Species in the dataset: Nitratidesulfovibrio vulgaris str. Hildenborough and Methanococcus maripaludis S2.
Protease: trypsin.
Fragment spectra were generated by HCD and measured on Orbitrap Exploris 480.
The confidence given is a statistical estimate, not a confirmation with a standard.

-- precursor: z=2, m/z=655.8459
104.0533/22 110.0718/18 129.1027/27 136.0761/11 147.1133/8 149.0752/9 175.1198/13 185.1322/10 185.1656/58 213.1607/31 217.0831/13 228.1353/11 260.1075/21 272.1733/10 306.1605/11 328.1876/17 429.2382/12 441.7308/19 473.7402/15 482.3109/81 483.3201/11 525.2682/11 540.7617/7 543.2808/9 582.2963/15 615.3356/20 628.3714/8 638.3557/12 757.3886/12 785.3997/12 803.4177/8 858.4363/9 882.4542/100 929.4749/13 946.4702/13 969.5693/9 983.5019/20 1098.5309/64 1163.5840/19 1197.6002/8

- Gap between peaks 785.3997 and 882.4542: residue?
  The observed gap, 97.0545, agrees with the residue mass of proline (P), 97.0528.

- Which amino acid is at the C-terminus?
  Arginine, R.

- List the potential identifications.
  IVDTPMGDPIPR 99%

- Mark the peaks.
  175.12 is y1, 272.17 is y2, 482.31 is y4, 785.40 is y7, 882.45 is y8, 441.73 is y8++, 983.50 is y9, 1098.53 is y10, 1197.60 is y11, 213.16 is b2, 328.19 is b3, 429.24 is b4, 540.76 is y10-H2O++, 185.17 is a2, 217.08 is int(DT), 104.05 is immonium M

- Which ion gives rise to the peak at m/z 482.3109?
  The ion y4 accounts for m/z 482.3109: the last 4 residues (PIPR), charge 1+.

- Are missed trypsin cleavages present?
  There are none.